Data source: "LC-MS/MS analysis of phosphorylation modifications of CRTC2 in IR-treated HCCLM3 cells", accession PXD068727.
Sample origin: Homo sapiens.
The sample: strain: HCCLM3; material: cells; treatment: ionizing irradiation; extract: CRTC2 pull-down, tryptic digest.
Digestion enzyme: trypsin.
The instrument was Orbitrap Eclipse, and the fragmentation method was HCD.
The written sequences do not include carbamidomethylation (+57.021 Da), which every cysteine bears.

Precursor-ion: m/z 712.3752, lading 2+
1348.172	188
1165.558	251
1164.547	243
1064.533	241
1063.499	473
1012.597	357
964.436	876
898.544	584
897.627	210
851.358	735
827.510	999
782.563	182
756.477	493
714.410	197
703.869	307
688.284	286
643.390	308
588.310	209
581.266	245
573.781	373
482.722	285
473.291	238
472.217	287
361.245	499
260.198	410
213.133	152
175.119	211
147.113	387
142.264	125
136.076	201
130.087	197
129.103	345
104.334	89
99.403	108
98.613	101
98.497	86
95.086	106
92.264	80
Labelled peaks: y1-H2O (129.103), y1-NH3 (130.087), immonium Y (136.076), y1 (147.113), y2 (260.198), y3 (361.245), b4 (472.217), b8^2 (482.722), b10-H2O^2 (573.781), b6 (688.284), precursor-NH3^2 (703.869), b7 (851.358), b8 (964.436), b9 (1063.499), b10 (1164.547), b10 M+1 (1165.558)
Possible peptides:
  AREDSEYLVTLK | 0.99
PTMs: none
Theoretical neutral mass: 1422.7355 Da
Precursor mass error: +0.3 ppm
Cleavages seen: 7 of 11
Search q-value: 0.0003
From protein: Microtubule cross-linking factor 1 (MTCL1, Q9Y4B5)
Location: 807-818
Likely co-fragmented peptide: LGNQNAALAVQAVR, 2+, precursor 712.90. Ions: y1 (175.119), y6 (643.390), y7 (756.477), y8 (827.510), y9 (898.544), y10 (1012.597)